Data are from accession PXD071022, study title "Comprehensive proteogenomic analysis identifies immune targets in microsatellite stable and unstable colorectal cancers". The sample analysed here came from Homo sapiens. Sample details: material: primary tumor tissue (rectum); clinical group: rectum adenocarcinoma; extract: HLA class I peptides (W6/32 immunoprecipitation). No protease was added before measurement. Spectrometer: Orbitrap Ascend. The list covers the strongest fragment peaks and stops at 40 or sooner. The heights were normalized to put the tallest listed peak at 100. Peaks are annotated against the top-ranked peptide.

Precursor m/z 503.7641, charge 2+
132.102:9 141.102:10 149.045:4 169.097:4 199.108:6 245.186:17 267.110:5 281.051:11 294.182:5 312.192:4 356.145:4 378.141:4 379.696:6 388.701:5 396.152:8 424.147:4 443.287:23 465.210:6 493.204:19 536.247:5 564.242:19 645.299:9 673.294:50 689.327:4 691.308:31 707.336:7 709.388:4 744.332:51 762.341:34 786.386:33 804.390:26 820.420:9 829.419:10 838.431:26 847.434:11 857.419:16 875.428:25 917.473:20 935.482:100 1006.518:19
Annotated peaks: y1+ +L at 132.102, y2+ +L at 245.186, y4+ +PT at 443.287, y6+ +EH at 709.388, y7+ +E at 838.431, y8+ +P at 935.482, b2+ +AP at 169.097, b5+ +EEH at 564.242, b7+ +PT at 762.341, b8+ +L at 875.428, y7-H2O+ at 820.420, y8-H2O+ at 917.473, b7-H2O+ at 744.332, b8-H2O+ at 857.419, a2+ at 141.102, a5+ at 536.247, a8+ at 847.434, parent+ at 1006.518, int(PT) at 199.108, int(EH) at 267.110, int(PTL-H2O) at 294.182, int(PTL) at 312.192, int(PEE) at 356.145, int(EEH-H2O) at 378.141, int(EEH) at 396.152, int(EHPT) at 465.210, int(PEEH) at 493.204, int(PEEHPT) at 691.308
Peptide: APEEHPTLL
Posterior probability: 0.99
PTMs: none; Monoisotopic mass: 1005.5131 Da; Precursor error: +0.5 ppm; Backbone bonds with an ion: 6 of 8; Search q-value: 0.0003; Neutral mass: 1005.514 Da; Order taken from the database: E4-H5, P6-T7